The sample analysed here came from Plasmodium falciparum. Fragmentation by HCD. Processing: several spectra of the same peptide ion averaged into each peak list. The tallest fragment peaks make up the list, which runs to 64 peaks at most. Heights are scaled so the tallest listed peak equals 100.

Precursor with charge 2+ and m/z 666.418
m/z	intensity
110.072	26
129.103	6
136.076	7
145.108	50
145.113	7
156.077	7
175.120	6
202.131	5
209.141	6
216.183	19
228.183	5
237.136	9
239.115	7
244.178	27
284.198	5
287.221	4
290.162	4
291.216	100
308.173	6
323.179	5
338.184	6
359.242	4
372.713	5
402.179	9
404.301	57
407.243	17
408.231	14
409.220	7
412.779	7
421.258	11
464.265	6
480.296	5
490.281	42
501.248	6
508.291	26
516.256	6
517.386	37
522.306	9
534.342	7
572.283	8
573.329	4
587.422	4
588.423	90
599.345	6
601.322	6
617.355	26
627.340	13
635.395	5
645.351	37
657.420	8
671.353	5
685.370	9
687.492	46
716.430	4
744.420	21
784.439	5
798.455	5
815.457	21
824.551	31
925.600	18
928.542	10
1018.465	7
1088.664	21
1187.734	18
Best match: (+144.10)-VYTHVALIK(+144.10) (prob. 0.99)
Calculated mass: 1330.8216 Da
Intensity explained: 84%
Organism: Plasmodium falciparum
Order not fixed by the main ion series: none
Ions assigned:
291.22: y1
404.30: y2
517.39: y3
588.42: y4
687.49: y5
824.55: y6
412.78: y6 2+
925.60: y7
1088.66: y8
244.18: b1
407.24: b2
508.29: b3
645.35: b4
323.18: b4 2+
744.42: b5
372.71: b5 2+
815.46: b6
408.23: b6 2+
928.54: b7
490.28: b3-H2O
627.34: b4-H2O
216.18: a1
480.30: a3
617.36: a4
716.43: a5
657.42: p-H2O 2+
209.14: int. HV-CO
237.14: int. HV
239.12: int. TH
284.20: int. VAL
308.17: int. HVA
338.18: int. THV
402.18: int. YTH
409.22: int. THVA
421.26: int. HVAL
501.25: int. YTHV
110.07: H immonium
136.08: Y immonium
145.11: intact tag